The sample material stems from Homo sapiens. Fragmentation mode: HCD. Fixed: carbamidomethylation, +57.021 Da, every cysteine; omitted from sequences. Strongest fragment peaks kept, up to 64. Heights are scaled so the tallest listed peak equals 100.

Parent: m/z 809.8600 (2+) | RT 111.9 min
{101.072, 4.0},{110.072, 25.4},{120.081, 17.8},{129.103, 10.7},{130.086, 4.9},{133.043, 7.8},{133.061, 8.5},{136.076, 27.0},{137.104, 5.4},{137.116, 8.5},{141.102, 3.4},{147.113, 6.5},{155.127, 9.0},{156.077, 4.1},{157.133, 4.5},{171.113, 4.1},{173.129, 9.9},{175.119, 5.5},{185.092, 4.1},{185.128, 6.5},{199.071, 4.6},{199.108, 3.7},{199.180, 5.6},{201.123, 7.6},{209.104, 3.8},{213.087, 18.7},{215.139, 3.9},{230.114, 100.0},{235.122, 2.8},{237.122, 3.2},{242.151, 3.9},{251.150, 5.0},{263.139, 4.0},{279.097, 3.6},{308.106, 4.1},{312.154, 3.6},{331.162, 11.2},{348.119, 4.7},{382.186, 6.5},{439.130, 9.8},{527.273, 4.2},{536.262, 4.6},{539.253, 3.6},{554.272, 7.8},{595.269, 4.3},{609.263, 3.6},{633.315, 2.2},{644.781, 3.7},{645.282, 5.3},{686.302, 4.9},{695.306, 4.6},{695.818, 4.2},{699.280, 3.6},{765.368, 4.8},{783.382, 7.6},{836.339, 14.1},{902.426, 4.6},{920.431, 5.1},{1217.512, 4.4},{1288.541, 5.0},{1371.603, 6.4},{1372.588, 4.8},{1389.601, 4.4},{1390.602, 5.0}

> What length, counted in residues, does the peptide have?
A total of 13 residues.

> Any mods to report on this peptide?
No, none.

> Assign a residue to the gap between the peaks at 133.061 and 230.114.
The gap equals 97.053 and corresponds to proline (P), which has a residue mass of 97.053.

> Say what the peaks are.
110.072 = imm H, 120.081 = imm F, 133.043 = imm C(cam), 133.061 = y1, 136.076 = imm Y, 171.113 = int. TP-CO, 199.108 = int. TP, 209.104 = int. HA, 213.087 = y2-NH3, 230.114 = y2, 251.150 = int. LH, 279.097 = b2, 308.106 = int. CF, 331.162 = y3, 382.186 = int. HPF, 439.130 = b3, 539.253 = y5, 554.272 = int. PFHAT, 609.263 = b9(2+), 644.781 = b10(2+), 645.282 = b10(2+) isotope, 686.302 = b11-H2O(2+), 695.306 = b11(2+), 699.280 = b5, 765.368 = y7-H2O, 783.382 = y7, 836.339 = b6, 902.426 = y8-H2O, 920.431 = y8, 1217.512 = b9, 1288.541 = b10, 1371.603 = b11-H2O, 1389.601 = b11, 1390.602 = b11 isotope

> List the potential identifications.
#1 YDCFLHPFHATPN (99%)

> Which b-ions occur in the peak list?
b2, b3, b5, b6, b9, b10 and b11.

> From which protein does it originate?
Histone-lysine N-methyltransferase EZH1 (EZH1, Q92800), residues 305 to 317; the same sequence is also encoded elsewhere (other genes: 1).

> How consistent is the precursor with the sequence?
The computed m/z is 809.8590; the error is therefore +1.2 ppm.

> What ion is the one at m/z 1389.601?
At m/z 1389.601: b11, corresponding to the first 11 residues (YDCFLHPFHAT), charge 1+.